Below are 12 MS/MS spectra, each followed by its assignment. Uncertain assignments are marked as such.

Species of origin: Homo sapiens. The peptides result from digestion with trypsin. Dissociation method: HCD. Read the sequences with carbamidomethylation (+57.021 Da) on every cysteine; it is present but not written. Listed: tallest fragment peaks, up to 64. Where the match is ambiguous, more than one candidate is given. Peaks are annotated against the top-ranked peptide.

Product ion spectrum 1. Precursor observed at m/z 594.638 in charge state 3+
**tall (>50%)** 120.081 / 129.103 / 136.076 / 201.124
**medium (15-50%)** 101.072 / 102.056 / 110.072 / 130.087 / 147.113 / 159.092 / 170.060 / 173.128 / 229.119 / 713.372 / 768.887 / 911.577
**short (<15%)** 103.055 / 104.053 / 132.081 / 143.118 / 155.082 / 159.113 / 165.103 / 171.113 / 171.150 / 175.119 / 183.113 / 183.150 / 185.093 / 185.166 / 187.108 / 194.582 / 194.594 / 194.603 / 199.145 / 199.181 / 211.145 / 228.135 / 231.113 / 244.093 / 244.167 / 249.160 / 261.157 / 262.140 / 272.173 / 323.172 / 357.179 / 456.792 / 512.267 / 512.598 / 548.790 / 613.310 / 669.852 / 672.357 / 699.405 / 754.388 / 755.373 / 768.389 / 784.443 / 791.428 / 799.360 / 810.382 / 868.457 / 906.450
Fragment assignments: 147.113 = y1 +K, 262.140 = y2 +N[Deamidated], 755.373 = y6, 868.457 = y7 +L, 548.790 = y9²⁺ +DI, 613.310 = y10²⁺ +E, 669.852 = y11²⁺ +L, 713.372 = y12²⁺ +S, 229.119 = b2 +DL, 357.179 = b3 +Q, 129.103 = y1-H2O, 130.087 = y1-NH3, 768.389 = y13-H2O²⁺, 768.887 = y13-NH3²⁺, 201.124 = a2, 101.072 = immonium Q, 102.056 = immonium E, 110.072 = immonium H
Possible sequences: {"DLQSLEDILHQVEN[Deamidated]K": 0.85, "DLQSLEDILHQ[Deamidated]VENK": 0.15}
The fragments leave the site open.
PTMs: deamidation on N14; Theoretical neutral mass: 1780.8843 Da; Intensity explained: 45%; Cleavages seen: 9 of 14; Taxon: Homo sapiens

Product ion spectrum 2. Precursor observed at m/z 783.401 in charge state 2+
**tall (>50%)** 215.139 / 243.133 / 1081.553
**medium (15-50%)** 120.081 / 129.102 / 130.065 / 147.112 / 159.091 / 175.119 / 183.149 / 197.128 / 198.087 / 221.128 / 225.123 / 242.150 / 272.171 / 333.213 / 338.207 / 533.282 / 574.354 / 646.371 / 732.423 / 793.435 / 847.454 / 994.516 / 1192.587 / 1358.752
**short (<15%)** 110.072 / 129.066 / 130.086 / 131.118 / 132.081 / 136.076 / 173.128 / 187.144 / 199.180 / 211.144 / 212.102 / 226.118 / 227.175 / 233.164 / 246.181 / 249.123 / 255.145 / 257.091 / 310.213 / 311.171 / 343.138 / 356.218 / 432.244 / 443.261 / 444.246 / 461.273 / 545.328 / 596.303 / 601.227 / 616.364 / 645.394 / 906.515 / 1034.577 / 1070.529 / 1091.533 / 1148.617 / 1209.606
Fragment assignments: 147.112 = y1 +K, 246.181 = y2 +V, 333.213 = y3 +S, 461.273 = y4 +Q, 574.354 = y5 +L, 645.394 = y6 +A, 732.423 = y7 +S, 847.454 = y8 +D, 994.516 = y9 +F, 1081.553 = y10 +S, 1209.606 = y11 +Q, 243.133 = b2 +EL, 356.218 = b3 +L, 129.102 = y1-H2O, 130.086 = y1-NH3, 443.261 = y4-H2O, 444.246 = y4-NH3, 1192.587 = y11-NH3, 596.303 = y11-H2O²⁺, 225.123 = b2-H2O, 338.207 = b3-H2O, 215.139 = a2, 199.180 = int(LL-CO), 227.175 = int(LL), 242.150 = int(LQ), 120.081 = immonium F
Possible sequences: {"ELLQSFDSALQSVK picked at isotope +1": 0.80, "ELLQ[Deamidated]SFDSALQSVK": 0.10}
Either deamidation, or the instrument picked a heavier isotope.
Taxon: Homo sapiens

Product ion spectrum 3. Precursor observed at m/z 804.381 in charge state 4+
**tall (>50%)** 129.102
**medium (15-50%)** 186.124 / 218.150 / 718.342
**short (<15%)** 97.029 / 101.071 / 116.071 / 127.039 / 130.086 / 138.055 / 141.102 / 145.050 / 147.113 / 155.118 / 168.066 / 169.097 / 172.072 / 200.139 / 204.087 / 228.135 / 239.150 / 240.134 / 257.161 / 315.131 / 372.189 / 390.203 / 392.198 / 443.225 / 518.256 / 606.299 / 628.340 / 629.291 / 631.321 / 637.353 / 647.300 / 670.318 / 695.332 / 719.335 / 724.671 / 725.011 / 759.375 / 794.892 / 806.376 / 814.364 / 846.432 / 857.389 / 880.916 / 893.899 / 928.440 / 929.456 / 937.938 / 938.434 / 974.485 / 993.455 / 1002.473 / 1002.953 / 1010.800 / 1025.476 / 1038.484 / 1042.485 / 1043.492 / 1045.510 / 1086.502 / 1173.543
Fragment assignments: 147.113 = y1 +K, 218.150 = y2 +A, 390.203 = y4 +GD, 518.256 = y6 +GA, 647.300 = y7 +E, 718.342 = y8 +A, 846.432 = y9 +K, 974.485 = y10 +Q, 1045.510 = y11 +A, 695.332 = y14²⁺ +TDQ, 759.375 = y15²⁺ +K, 794.892 = y16²⁺ +A, 880.916 = y18²⁺ +GD, 937.938 = y19²⁺ +N, 1002.473 = y20²⁺ +E, 1086.502 = y22²⁺ +PA, 724.671 = y22³⁺, 186.124 = b2 +GK, 257.161 = b3 +A, 372.189 = b4 +D, 443.225 = b5 +A, 628.340 = b7 +GK, 928.440 = b10 +EGN, 1042.485 = b11 +N, 670.318 = b14²⁺ +PAE, 129.102 = y1-H2O, 130.086 = y1-NH3, 200.139 = y2-H2O, 629.291 = y7-H2O, 993.455 = y20-H2O²⁺, 169.097 = b2-NH3, 239.150 = b3-H2O, 240.134 = b3-NH3, 1025.476 = b11-NH3, 172.072 = int(GN), 315.131 = int(AEN), 101.071 = immonium Q, 725.011 = y22³⁺ M+1, 938.434 = y19²⁺ M+1, 1043.492 = b11 M+1
Possible sequences: {"GKADAGKEGNNPAENGDAKTDQAQKAEGAGDAK picked at isotope +1": 0.80, "GKADAGKEGNNPAEN[Deamidated]GDAKTDQAQKAEGAGDAK": 0.05}
Taxon: Homo sapiens

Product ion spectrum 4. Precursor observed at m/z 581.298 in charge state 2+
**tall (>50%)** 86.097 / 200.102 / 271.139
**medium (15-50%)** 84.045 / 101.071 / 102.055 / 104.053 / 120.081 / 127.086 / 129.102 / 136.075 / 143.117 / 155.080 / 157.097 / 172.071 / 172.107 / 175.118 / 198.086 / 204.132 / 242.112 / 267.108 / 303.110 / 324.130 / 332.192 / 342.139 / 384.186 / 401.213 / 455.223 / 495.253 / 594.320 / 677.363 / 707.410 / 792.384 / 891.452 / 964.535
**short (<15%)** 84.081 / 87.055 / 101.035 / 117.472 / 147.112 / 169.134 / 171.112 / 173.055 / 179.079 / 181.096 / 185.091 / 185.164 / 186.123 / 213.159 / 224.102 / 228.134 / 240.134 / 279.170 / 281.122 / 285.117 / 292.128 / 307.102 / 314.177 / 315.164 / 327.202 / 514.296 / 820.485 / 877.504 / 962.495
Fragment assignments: 175.118 = y1 +R, 401.213 = y3 +PE, 514.296 = y4 +L, 677.363 = y5 +Y, 792.384 = y6 +D, 891.452 = y7 +V, 962.495 = y8 +A, 101.035 = b1 +[Carbamyl]-G, 200.102 = b2 +V, 271.139 = b3 +A, 384.186 = y3-NH3, 172.107 = a2, 143.117 = int(VA-CO), 171.112 = int(VA), 84.045 = immonium E-H2O, 86.097 = immonium L/I, 102.055 = immonium E, 136.075 = immonium Y
Possible sequences: {"[Carbamyl]-GVAVDYLPER": 0.99}
PTMs: carbamylation on the N-terminus; Theoretical neutral mass: 1160.5826 Da; Intensity explained: 47%; Cleavages seen: 8 of 9; Taxon: Homo sapiens

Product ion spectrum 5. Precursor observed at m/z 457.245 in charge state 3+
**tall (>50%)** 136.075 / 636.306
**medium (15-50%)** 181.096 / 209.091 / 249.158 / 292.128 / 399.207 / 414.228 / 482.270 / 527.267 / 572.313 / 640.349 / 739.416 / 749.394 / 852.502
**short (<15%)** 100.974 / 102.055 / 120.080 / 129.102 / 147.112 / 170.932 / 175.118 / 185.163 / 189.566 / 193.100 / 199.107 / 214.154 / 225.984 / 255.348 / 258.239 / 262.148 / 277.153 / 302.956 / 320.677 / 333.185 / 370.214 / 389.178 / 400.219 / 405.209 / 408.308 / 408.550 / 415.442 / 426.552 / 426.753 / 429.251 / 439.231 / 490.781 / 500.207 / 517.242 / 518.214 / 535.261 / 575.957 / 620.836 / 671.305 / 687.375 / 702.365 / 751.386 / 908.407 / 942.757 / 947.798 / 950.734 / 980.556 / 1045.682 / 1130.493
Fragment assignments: 175.118 = y1 +R, 262.148 = y2 +S, 399.207 = y3 +H, 527.267 = y4 +Q, 640.349 = y5 +L, 320.677 = y5²⁺, 739.416 = y6 +V, 370.214 = y6²⁺, 852.502 = y7 +L, 426.753 = y7²⁺, 980.556 = y8 +Q, 490.781 = y8²⁺, 572.313 = y9²⁺ +Y, 620.836 = y10²⁺ +P, 414.228 = y10³⁺, 518.214 = b4, 482.270 = y8-NH3²⁺, 209.091 = b2-H2O, 500.207 = b4-H2O, 102.055 = a1, 199.107 = a2, 292.128 = int(YQ), 389.178 = int(PYQ), 405.209 = int(YQL), 136.075 = immonium Y
Possible sequences: {"[Acetyl]-SPYQLVLQHSR": 0.99}
PTMs: acetylation on the N-terminus; Theoretical neutral mass: 1368.7150 Da; Intensity explained: 55%; Cleavages seen: 10 of 10; Taxon: Homo sapiens

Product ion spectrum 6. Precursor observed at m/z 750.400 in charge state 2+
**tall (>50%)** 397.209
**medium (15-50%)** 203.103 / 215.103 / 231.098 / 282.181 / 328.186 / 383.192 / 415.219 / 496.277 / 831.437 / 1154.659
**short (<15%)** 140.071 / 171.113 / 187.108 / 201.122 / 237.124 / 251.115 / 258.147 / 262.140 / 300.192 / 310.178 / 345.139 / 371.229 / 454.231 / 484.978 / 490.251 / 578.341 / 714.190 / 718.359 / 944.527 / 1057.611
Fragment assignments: 262.140 = y2 +DK, 490.251 = y4 +EV, 718.359 = y6 +ID, 831.437 = y7 +L, 944.527 = y8 +I, 1057.611 = y9 +L, 1154.659 = y10 +P, 231.098 = b2 +TE, 345.139 = b3 +N, 203.103 = a2, 454.231 = int(ENPL)
Possible sequences: {"TENPLILIDEVDK picked at isotope +1": 0.85}
PTMs: none; Theoretical neutral mass: 1497.7926 Da; Intensity explained: 25%; Cleavages seen: 8 of 12; Taxon: Homo sapiens

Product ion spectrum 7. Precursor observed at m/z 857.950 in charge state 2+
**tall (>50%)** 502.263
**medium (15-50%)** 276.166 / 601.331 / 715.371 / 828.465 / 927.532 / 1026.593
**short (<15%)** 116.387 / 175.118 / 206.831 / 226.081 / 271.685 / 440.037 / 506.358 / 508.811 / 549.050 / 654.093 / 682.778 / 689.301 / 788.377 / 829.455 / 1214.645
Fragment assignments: 175.118 = y1 +R, 276.166 = y2 +T, 502.263 = y4 +PE, 601.331 = y5 +V, 715.371 = y6 +N, 828.465 = y7 +L, 927.532 = y8 +V, 1026.593 = y9 +V, 689.301 = b7, 788.377 = b8 +V
Possible sequences: {"STQ[Deamidated]AATQVVLNVPETR": 0.65, "STQAATQ[Deamidated]VVLNVPETR": 0.30}
The fragments leave the site open.
Taxon: Homo sapiens

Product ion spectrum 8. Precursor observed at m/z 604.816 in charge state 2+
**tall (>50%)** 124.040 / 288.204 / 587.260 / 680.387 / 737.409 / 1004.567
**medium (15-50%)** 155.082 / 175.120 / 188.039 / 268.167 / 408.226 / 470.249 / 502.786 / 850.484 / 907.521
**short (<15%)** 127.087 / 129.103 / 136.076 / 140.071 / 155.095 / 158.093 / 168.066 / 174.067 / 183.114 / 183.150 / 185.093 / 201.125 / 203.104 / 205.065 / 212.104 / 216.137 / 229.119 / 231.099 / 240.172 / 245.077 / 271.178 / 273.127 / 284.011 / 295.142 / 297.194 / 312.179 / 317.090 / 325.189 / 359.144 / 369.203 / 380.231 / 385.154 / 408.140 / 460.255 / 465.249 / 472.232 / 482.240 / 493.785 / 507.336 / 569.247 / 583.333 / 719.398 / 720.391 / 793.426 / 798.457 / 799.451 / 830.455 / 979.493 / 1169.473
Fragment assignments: 175.120 = y1 +R, 312.179 = y2 +H, 369.203 = y3 +G, 470.249 = y4 +T, 583.333 = y5 +I, 680.387 = y6 +P, 737.409 = y7 +G, 907.521 = y9 +GL, 1004.567 = y10 +P, 502.786 = y10²⁺, 205.065 = b2 +GM[Oxidation], 359.144 = b4 +PG, 158.093 = y1-NH3, 719.398 = y7-H2O, 493.785 = y10-H2O²⁺, 295.142 = b4-CH4SO, 408.226 = b5-CH4SO, 465.249 = b6-CH4SO, 127.087 = int(PG-CO), 155.082 = int(PG), 268.167 = int(PGL), 325.189 = int(PGLG)
Possible sequences: {"GM[Oxidation]PGLGPITGHR": 0.99}
PTMs: oxidation on M2; Theoretical neutral mass: 1207.6132 Da; Intensity explained: 53%; Cleavages seen: 10 of 11; Taxon: Homo sapiens

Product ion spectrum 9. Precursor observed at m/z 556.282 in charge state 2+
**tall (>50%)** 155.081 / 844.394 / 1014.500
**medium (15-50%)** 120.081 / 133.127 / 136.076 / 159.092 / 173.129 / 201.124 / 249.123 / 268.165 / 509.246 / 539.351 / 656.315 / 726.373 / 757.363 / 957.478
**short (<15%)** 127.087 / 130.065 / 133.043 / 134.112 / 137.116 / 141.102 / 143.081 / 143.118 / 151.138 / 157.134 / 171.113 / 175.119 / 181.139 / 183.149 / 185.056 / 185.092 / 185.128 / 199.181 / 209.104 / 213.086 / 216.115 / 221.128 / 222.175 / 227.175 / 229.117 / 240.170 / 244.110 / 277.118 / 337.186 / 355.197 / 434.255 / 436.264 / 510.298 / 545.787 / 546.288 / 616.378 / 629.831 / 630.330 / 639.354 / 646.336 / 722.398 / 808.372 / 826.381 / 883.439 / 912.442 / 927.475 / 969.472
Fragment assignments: 175.119 = y1 +R, 509.246 = y4 +GYN, 656.315 = y5 +F, 757.363 = y6 +T, 844.394 = y7 +S, 957.478 = y8 +I, 1014.500 = y9 +G, 155.081 = b2 +PG, 268.165 = b3 +I, 355.197 = b4 +S, 826.381 = y7-H2O, 337.186 = b4-H2O, 127.087 = a2, 240.170 = a3, 143.118 = int(GI-CO), 171.113 = int(GI), 173.129 = int(IS-CO), 201.124 = int(IS), 221.128 = int(TF-CO), 249.123 = int(TF), 120.081 = immonium F, 136.076 = immonium Y
Possible sequences: {"PGISTFGYNR": 0.99}
PTMs: none; Theoretical neutral mass: 1110.5458 Da; Intensity explained: 59%; Cleavages seen: 7 of 9; Taxon: Homo sapiens

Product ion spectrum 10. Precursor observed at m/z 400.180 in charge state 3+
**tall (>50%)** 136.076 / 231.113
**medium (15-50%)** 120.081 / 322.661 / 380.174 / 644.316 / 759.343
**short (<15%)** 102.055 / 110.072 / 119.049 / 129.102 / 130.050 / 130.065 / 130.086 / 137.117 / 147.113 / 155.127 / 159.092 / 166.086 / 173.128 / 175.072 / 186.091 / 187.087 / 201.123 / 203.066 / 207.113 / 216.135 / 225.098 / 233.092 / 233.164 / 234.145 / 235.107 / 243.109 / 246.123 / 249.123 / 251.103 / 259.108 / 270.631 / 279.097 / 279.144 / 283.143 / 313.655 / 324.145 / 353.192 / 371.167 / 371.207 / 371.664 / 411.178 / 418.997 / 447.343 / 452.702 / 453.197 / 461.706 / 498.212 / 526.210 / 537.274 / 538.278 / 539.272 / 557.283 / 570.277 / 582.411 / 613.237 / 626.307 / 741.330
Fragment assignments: 147.113 = y1 +K, 234.145 = y2 +S, 371.207 = y3 +H, 557.283 = y4 +W, 279.144 = y4²⁺, 644.316 = y5 +S, 322.661 = y5²⁺, 759.343 = y6 +D, 380.174 = y6²⁺, 461.706 = y7²⁺ +Y, 129.102 = y1-H2O, 130.086 = y1-NH3, 216.135 = y2-H2O, 353.192 = y3-H2O, 539.272 = y4-H2O, 270.631 = y4-NH3²⁺, 626.307 = y5-H2O, 313.655 = y5-H2O²⁺, 741.330 = y6-H2O, 371.167 = y6-H2O²⁺, 371.664 = y6-NH3²⁺, 452.702 = y7-H2O²⁺, 453.197 = y7-NH3²⁺, 259.108 = b2-H2O, 102.055 = a1, 249.123 = a2, 175.072 = int(DS-CO), 203.066 = int(DS), 225.098 = int(HS), 251.103 = int(YD-CO), 279.097 = int(YD), 324.145 = int(WH), 411.178 = int(SWH), 498.212 = int(SWHS), 110.072 = immonium H, 120.081 = immonium F, 136.076 = immonium Y, 159.092 = immonium W
Possible sequences: {"EFYDSWHSK": 0.99}
PTMs: none; Theoretical neutral mass: 1197.5091 Da; Intensity explained: 77%; Cleavages seen: 7 of 8; Taxon: Homo sapiens

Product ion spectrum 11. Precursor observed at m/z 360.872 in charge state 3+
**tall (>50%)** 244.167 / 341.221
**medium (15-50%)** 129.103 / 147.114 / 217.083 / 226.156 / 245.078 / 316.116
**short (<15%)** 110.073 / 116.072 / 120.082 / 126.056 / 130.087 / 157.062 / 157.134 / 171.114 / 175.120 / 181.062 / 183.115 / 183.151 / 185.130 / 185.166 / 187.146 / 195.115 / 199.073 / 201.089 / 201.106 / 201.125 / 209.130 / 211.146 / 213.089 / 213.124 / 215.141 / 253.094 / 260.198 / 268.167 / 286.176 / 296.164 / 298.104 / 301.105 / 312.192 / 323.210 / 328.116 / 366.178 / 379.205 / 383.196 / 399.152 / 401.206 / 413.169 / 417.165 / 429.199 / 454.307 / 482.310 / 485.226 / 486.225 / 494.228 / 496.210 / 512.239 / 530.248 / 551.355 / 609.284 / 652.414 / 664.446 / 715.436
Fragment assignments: 147.114 = y1 +K, 244.167 = y2 +P, 341.221 = y3 +P, 171.114 = y3²⁺, 454.307 = y4 +L, 551.355 = y5 +P, 652.414 = y6 +T, 245.078 = b2 +DE, 316.116 = b3 +A, 429.199 = b4 +I, 530.248 = b5 +T, 129.103 = y1-H2O, 130.087 = y1-NH3, 226.156 = y2-H2O, 323.210 = y3-H2O, 298.104 = b3-H2O, 512.239 = b5-H2O, 217.083 = a2, 401.206 = a4, 157.134 = int(AI-CO), 183.151 = int(PL-CO), 185.130 = int(AI), 187.146 = int(IT-CO), 195.115 = int(PP), 201.089 = int(EA), 211.146 = int(PL), 215.141 = int(IT), 268.167 = int(AIT-H2O), 286.176 = int(AIT), 312.192 = int(ITP)
Possible sequences: {"DEAITPLPPK": 0.99}
PTMs: none; Theoretical neutral mass: 1079.5863 Da; Intensity explained: 79%; Cleavages seen: 8 of 9; Taxon: Homo sapiens

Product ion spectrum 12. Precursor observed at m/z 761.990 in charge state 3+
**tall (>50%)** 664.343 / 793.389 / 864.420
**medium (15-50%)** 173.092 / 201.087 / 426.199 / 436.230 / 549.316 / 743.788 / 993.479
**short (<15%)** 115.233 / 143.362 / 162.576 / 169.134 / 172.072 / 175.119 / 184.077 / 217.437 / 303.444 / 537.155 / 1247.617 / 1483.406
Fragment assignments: 175.119 = y1 +R, 436.230 = y3 +NF, 549.316 = y4 +L, 664.343 = y5 +D, 793.389 = y6 +E, 864.420 = y7 +A, 993.479 = y8 +E, 201.087 = b2 +AE, 173.092 = a2, 172.072 = int(GN), 426.199 = int(PVND)
Possible sequences: {"AEPVNDYEGNDSEAEDLNFR": 0.90}
PTMs: none; Theoretical neutral mass: 2282.9564 Da; Intensity explained: 79%; Cleavages seen: 8 of 19; Taxon: Homo sapiens